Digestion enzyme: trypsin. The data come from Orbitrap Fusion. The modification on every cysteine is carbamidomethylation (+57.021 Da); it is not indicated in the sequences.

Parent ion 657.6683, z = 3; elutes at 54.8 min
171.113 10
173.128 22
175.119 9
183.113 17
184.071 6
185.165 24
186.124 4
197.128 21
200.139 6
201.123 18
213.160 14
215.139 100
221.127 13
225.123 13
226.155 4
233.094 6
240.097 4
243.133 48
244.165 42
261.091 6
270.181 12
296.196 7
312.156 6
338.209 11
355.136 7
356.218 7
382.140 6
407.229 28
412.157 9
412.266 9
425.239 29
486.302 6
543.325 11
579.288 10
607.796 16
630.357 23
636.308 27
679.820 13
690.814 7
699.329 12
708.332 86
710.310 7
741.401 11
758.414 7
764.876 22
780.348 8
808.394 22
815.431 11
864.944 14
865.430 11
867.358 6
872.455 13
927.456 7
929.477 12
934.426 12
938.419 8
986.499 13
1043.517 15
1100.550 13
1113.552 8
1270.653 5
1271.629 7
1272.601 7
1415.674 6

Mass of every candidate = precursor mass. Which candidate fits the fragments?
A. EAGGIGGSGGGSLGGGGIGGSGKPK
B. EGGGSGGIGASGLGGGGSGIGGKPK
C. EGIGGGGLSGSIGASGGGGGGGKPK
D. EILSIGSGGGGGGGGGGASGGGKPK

Candidate D.

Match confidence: 99%
Explained peaks: y2 244.17; y5 486.30; y6 543.33; y7 630.36; y9 758.41; y10 815.43; y11 872.46; y12 929.48; y13 986.50; y14 1043.52; y15 1100.55; y16^2 579.29; y17^2 607.80; y18^2 636.31; y19^2 679.82; y20 1415.67; y20^2 708.33; y21^2 764.88; y22^2 808.39; y23^2 864.94; b2 243.13; b3 356.22; y2-H2O 226.16; y20-H2O^2 699.33; b2-H2O 225.12; b3-H2O 338.21; b4-H2O 425.24; a2 215.14; IG internal 171.11; LS-CO internal 173.13; LS-H2O internal 183.11; GK internal 186.12; LS internal 201.12